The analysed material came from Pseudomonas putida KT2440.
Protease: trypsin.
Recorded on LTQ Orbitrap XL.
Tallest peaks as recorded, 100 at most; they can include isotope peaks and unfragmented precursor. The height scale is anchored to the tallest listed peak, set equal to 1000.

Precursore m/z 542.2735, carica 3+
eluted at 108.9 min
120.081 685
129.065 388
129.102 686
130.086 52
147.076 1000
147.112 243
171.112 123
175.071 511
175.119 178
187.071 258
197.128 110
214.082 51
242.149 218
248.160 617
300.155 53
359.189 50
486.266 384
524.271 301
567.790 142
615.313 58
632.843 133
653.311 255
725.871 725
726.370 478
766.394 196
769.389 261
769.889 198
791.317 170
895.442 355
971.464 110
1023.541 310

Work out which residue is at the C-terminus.
It is lysine (K).

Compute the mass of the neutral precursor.
In daltons, 1623.799, from (m/z − 1.00728) × 3.

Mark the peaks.
147.112 [y1+ +K], 248.160 [y2+ +T], 524.271 [y4+ +FE], 653.311 [y5+ +E], 766.394 [y6+ +I], 895.442 [y7+ +E], 1023.541 [y8+ +K], 632.843 [y10++ +LQ], 725.871 [y12++ +GE], 769.389 [y13++ +S], 175.071 [b2+ +SS], 129.102 [y1-H2O+], 130.086 [y1-NH3+], 359.189 [y3-H2O+], 567.790 [y9-NH3++], 214.082 [b3-H2O+], 147.076 [a2+], 187.071 [GE internal], 242.149 [LQ internal], 300.155 [GEL internal], 120.081 [immonium F], 726.370 [y12++ isotope], 769.889 [y13++ isotope]

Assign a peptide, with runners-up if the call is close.
SSGELQKEIEFETK [0.99]

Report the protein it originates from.
Transcriptional regulator MvaT, P16 subunit (PP_2947, Q88IQ2), residues 28 to 41.

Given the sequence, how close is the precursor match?
The theoretical value, m/z 542.2737, yields a relative error of -0.3 ppm.